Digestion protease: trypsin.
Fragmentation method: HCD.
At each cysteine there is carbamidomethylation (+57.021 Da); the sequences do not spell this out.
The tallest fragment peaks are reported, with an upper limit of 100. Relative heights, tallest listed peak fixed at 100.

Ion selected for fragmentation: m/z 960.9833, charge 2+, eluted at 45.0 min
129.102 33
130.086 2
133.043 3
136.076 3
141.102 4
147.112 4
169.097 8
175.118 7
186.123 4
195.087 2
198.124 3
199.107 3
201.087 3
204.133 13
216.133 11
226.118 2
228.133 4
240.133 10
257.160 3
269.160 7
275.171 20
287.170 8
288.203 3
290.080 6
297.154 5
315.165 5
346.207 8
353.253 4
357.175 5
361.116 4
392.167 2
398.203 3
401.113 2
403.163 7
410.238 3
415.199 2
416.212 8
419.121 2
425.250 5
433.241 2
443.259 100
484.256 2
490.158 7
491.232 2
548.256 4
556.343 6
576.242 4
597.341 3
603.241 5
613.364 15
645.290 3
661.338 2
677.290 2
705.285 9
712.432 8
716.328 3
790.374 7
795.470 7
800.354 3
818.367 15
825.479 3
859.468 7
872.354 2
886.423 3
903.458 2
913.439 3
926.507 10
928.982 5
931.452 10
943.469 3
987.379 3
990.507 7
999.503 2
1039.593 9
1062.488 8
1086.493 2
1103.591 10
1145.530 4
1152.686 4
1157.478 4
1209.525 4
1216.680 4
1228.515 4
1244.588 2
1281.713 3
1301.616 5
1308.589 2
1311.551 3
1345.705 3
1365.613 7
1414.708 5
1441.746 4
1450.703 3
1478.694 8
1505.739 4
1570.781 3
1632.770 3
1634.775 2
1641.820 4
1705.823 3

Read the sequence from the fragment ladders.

Converting the precursor at m/z 960.9833 (2+) to neutral mass gives 1919.952 Da.

The y-ion series, read from the C-terminus, with a start of 19.018 (water plus a proton):
y1 147.112: +128.094 = K
y2 204.133: +57.021 = G
y3 275.171: +71.038 = A
y4 346.207: +71.036 = A
y5 443.259: +97.052 = P
y6 556.343: +113.084 = L/I
y7 613.364: +57.021 = G
y8 712.432: +99.068 = V
y9 859.468: +147.036 = M(+15.99)
y10 990.507: +131.039 = M
y11 1103.591: +113.084 = L/I
y12 1216.680: +113.089 = L/I
y13 1345.705: +129.025 = E
y14 1505.739: +160.034 = C(+57.02)
y15 1634.775: +129.036 = E
y16 1705.823: +71.048 = A
Delta mass, final y ion to intact peptide (MH+): 215.14 = a gap that could be K + S

The b ladder begins at 1.007 (a proton) and is read from the N-terminus:
b2 216.133: +215.126 = a gap that could be K + S
b3 287.170: +71.037 = A
b4 416.212: +129.042 = E
b5 576.242: +160.030 = C(+57.02)
b6 705.285: +129.043 = E
b7 818.367: +113.082 = L/I
b8 931.452: +113.085 = L/I
b9 1062.488: +131.036 = M
b10 1209.525: +147.037 = M(+15.99)
b11 1308.589: +99.064 = V
b12 1365.613: +57.024 = G
b13 1478.694: +113.081 = L/I

Result: [gap 215.126]AECELLMM[Oxidation]VGLPAAGK, incomplete where a mass is shown. I and L are not distinguished.

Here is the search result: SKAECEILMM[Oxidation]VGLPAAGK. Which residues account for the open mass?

SK weighs 215.127, for the gap of 215.126.
Calculated mass 1919.952 Da; observed 1919.952 Da.

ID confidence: 99%
Assignments: 129.102 -> y_1-18, 130.086 -> y_1-17, 133.043 -> imm C(cam), 141.102 -> internal PA-28, 147.112 -> y_1, 169.097 -> internal PA, 186.123 -> y_2-18, 198.124 -> b_2-18, 199.107 -> b_2-17, 201.087 -> internal AE, 204.133 -> y_2, 216.133 -> b_2, 240.133 -> internal PAA, 257.160 -> y_3-18, 269.160 -> b_3-18, 275.171 -> y_3, 287.170 -> b_3, 290.080 -> internal EC, 297.154 -> internal PAAG, 346.207 -> y_4, 361.116 -> internal AEC, 392.167 -> internal LMM[Oxidation], 398.203 -> b_4-18, 401.113 -> internal ECE-18, 403.163 -> internal CEI, 416.212 -> b_4, 419.121 -> internal ECE, 443.259 -> y_5, 490.158 -> internal AECE, 491.232 -> internal LMM[Oxidation]V, 556.343 -> y_6, 576.242 -> b_5, 613.364 -> y_7, 677.290 -> a_6, 705.285 -> b_6, 712.432 -> y_8, 790.374 -> a_7, 795.470 -> y_9-64, 800.354 -> b_7-18, 818.367 -> b_7, 859.468 -> y_9, 903.458 -> a_8, 913.439 -> b_8-18, 926.507 -> y_10-64, 928.982 -> precursor-64^2, 931.452 -> b_8, 990.507 -> y_10, 1039.593 -> y_11-64, 1062.488 -> b_9, 1103.591 -> y_11, 1145.530 -> b_10-64, 1209.525 -> b_10, 1216.680 -> y_12, 1244.588 -> b_11-64, 1281.713 -> y_13-64, 1301.616 -> b_12-64, 1308.589 -> b_11, 1345.705 -> y_13, 1365.613 -> b_12, 1414.708 -> b_13-64, 1441.746 -> y_14-64, 1450.703 -> a_13, 1478.694 -> b_13, 1505.739 -> y_14, 1570.781 -> y_15-64, 1634.775 -> y_15, 1641.820 -> y_16-64, 1705.823 -> y_16